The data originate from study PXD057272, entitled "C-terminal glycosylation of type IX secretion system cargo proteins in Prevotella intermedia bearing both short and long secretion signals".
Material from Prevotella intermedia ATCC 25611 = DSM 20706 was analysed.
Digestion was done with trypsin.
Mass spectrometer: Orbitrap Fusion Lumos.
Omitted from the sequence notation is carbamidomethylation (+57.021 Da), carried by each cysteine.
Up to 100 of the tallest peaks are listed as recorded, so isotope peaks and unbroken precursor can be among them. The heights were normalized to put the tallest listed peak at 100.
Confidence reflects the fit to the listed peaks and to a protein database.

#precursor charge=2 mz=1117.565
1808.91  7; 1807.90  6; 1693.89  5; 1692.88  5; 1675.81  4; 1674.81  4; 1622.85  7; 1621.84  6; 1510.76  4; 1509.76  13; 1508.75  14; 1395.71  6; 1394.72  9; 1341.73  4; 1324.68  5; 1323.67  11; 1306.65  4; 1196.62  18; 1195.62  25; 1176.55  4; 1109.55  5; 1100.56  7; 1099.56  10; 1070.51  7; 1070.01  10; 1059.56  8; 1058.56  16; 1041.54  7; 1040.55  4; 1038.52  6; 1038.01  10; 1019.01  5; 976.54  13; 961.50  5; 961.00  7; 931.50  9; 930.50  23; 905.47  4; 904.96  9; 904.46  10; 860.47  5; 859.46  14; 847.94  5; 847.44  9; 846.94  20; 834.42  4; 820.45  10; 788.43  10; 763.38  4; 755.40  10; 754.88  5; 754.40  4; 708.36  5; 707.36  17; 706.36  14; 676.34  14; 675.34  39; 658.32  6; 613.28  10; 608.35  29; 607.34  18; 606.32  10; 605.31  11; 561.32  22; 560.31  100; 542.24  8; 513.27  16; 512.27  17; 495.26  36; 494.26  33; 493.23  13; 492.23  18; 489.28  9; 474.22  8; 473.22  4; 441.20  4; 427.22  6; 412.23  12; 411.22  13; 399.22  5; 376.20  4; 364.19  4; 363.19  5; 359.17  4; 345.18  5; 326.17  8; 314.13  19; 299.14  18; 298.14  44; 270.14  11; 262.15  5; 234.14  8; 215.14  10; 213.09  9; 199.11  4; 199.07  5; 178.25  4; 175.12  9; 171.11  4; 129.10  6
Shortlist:
#1 TPDLDAINAQHQAALDALNSR	99%
Modifications: none
Chemical formula: C93H152N30O34
Share of listed intensity explained: 55%
Cleavages seen: 19 of 20
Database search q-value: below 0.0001
Observed mass: 2233.115 Da
Order not shown by the fragments: T1-P2
Fragment ions:
560.31  y5
675.34  y6
1195.62  y11
930.50  y9
561.32  y5 isotope
846.94  y16++
314.13  b3
1196.62  y11 isotope
1058.56  y10
859.46  y8
676.34  y6 isotope
1508.75  y14
1509.76  y14 isotope
1323.67  y12
613.28  b6
788.43  y7
904.46  y17++
931.50  y9 isotope
1394.72  y13
175.12  y1
489.28  y4
904.96  y17++ isotope
213.09  int PD
847.44  y16++ isotope
1059.56  y10 isotope
326.17  int PDL
542.24  b5
1808.91  y17 isotope
1622.85  y15 isotope
961.00  y18++
1041.54  y10-NH3
1395.71  y13 isotope
427.22  b4
1807.90  y17
1621.84  y15
658.32  y6-NH3
399.22  a4
860.47  y8 isotope
1692.88  y16
262.15  y2
1324.68  y12 isotope
961.50  y18++ isotope
754.88  y14++
847.94  y16++ 2nd isotope
1693.89  y16 isotope
199.11  b2
1306.65  y12-NH3
1674.81  b16
1675.81  b16 isotope
171.11  a2
376.20  y3
359.17  y3-NH3
905.47  y17++ 2nd isotope
1510.76  y14 2nd isotope
441.20  int PDLD
1040.55  y10-H2O